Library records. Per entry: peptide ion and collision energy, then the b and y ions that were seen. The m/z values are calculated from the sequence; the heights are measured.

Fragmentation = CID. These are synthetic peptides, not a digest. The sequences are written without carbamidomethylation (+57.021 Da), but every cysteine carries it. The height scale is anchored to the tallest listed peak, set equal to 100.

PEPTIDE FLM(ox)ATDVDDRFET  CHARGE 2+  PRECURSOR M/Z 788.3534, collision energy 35
396.18; I=2 y3
408.20; I=6 b3
479.23; I=3 b4
498.72; I=1 y8++
549.24; I=2 y9++
552.28; I=5 y4
580.28; I=4 b5
584.76; I=6 y10++
658.28; I=10 y11++
664.30; I=3 b11++
667.30; I=7 y5
695.31; I=4 b6
714.82; I=16 y12++
728.82; I=100 b12++
782.33; I=7 y6
794.38; I=3 b7
881.40; I=6 y7
909.40; I=4 b8
996.43; I=10 y8
1024.43; I=3 b9
1097.47; I=8 y9
1168.51; I=10 y10
1180.53; I=5 b10
1315.55; I=3 y11
1327.60; I=6 b11

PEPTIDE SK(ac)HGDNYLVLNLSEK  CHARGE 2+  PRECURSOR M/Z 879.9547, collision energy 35
258.14; I=2 b2
363.19; I=6 y3
395.20; I=4 b3
452.23; I=2 b4
476.27; I=5 y4
567.25; I=5 b5
590.31; I=13 y5
642.32; I=2 b11++
681.30; I=3 b6
698.86; I=3 b12++
703.40; I=23 y6
742.38; I=7 b13++
751.39; I=100 y13++
802.47; I=14 y7
836.44; I=4 y14++
844.36; I=9 b7
915.55; I=10 y8
957.44; I=13 b8
1056.51; I=23 b9
1078.61; I=6 y9
1169.59; I=16 b10
1192.66; I=11 y10
1283.64; I=6 b11
1307.68; I=7 y11
1364.71; I=31 y12
1396.72; I=9 b12
1483.75; I=3 b13
1501.76; I=10 y13
1612.80; I=2 b14

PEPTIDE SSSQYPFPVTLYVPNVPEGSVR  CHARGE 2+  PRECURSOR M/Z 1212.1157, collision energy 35
418.24; I=2 y4
553.23; I=2 b5
644.34; I=19 y6
743.40; I=2 y7
797.35; I=3 b7
813.95; I=1 y15++
936.01; I=4 y17++
954.50; I=100 y9
993.47; I=7 b9
1017.54; I=11 y18++
1053.57; I=18 y10
1081.57; I=2 y19++
1094.52; I=2 b10
1216.63; I=6 y11
1329.72; I=6 y12
1370.66; I=6 b12
1430.76; I=18 y13
1469.73; I=29 b13
1626.89; I=15 y15
1779.90; I=9 b16
1871.01; I=11 y17

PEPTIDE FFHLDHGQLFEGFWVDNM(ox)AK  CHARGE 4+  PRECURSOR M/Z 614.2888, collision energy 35
347.17; I=12 y6++
432.20; I=7 b3
440.21; I=18 y7++
479.23; I=6 y4
513.74; I=1 y8++
548.27; I=3 b9++
587.94; I=55 b14+++
594.26; I=50 y5
598.95; I=3 y15+++
621.81; I=4 b10++
659.31; I=3 b16+++
674.98; I=1 y17+++
686.33; I=3 b11++
693.32; I=32 y6
714.84; I=28 b12++
746.34; I=7 b18+++
788.37; I=100 b13++
879.40; I=7 y7
881.41; I=66 b14++

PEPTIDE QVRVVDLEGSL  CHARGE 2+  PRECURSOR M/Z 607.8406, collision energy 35
219.13; I=4 y2
276.16; I=8 y3
384.24; I=2 b3
405.20; I=10 y4
470.27; I=11 b8++
483.30; I=4 b4
498.78; I=19 b9++
518.28; I=6 y5
542.29; I=100 b10++
582.37; I=19 b5
633.31; I=8 y6
697.40; I=9 b6
732.38; I=2 y7
810.48; I=21 b7
831.45; I=2 y8
939.53; I=32 b8
987.55; I=3 y9
996.55; I=10 b9
1083.58; I=3 b10

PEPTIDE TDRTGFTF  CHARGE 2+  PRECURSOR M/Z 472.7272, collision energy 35
166.09; I=43 y1
217.08; I=5 b2
267.13; I=41 y2
373.18; I=19 b3
390.19; I=18 b7++
414.20; I=4 y3
531.25; I=8 b5
572.27; I=9 y5
678.32; I=61 b6
728.37; I=10 y6
779.37; I=100 b7
843.40; I=1 y7

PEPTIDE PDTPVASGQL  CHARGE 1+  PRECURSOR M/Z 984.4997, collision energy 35
314.13; I=9 b3
404.21; I=2 y4
411.19; I=2 b4
475.25; I=8 y5
510.26; I=30 b5
574.32; I=3 y6
581.29; I=32 b6
668.33; I=21 b7
671.37; I=88 y7
725.35; I=14 b8
772.42; I=41 y8
853.41; I=100 b9

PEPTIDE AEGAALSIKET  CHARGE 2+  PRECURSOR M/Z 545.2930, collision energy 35
201.09; I=13 b2
249.11; I=14 y2
258.11; I=10 b3
329.15; I=16 b4
377.20; I=34 y3
400.18; I=15 b5
421.24; I=4 b9++
445.25; I=4 y9++
485.76; I=100 b10++
490.29; I=22 y4
509.77; I=4 y10++
513.27; I=54 b6
577.32; I=74 y5
600.30; I=10 b7
690.40; I=44 y6
713.38; I=25 b8
761.44; I=38 y7
832.48; I=4 y8
841.48; I=50 b9
889.50; I=44 y9
970.52; I=50 b10

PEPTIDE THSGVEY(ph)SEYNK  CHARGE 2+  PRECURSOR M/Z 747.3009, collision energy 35
239.11; I=22 b2
261.16; I=2 y2
326.15; I=6 b3
383.17; I=3 b4
424.22; I=12 y3
442.17; I=1 y6++
482.24; I=11 b5
553.26; I=4 y4
556.22; I=2 y8++
611.28; I=9 b6
617.23; I=2 b10++
628.25; I=2 y10++
640.29; I=10 y5
674.25; I=7 b11++
696.78; I=17 y11++
854.31; I=8 b7
883.32; I=11 y6
941.34; I=3 b8
1012.37; I=21 y7
1070.38; I=16 b9
1111.43; I=8 y8
1168.46; I=52 y9
1233.45; I=14 b10
1255.49; I=100 y10
1347.49; I=10 b11

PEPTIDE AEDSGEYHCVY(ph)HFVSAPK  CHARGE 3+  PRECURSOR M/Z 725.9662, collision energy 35
244.17; I=3 y2
315.20; I=1 y3
316.11; I=3 b3
393.22; I=1 y7++
402.23; I=2 y4
403.15; I=1 b4
501.30; I=2 y5
514.73; I=2 y8++
525.19; I=1 b9++
574.72; I=1 b10++
589.21; I=2 b6
644.28; I=6 y10++
648.37; I=4 y6
696.23; I=15 b11++
712.81; I=4 y11++
764.76; I=3 b12++
785.43; I=3 y7
794.34; I=13 y12++
838.30; I=6 b13++
858.87; I=5 y13++
887.83; I=23 b14++
889.33; I=2 b8
931.35; I=34 b15++
966.87; I=4 b16++
988.41; I=100 y16++
1028.46; I=2 y8
1052.93; I=2 y17++
1148.43; I=1 b10
1287.56; I=1 y10

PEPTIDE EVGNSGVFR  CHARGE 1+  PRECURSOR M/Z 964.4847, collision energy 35
322.19; I=2 y2
400.18; I=1 b4
421.26; I=1 y3
478.28; I=7 y4
487.21; I=1 b5
544.24; I=3 b6
565.31; I=10 y5
643.30; I=3 b7
679.35; I=5 y6
736.37; I=9 y7
790.37; I=1 b8
835.44; I=100 y8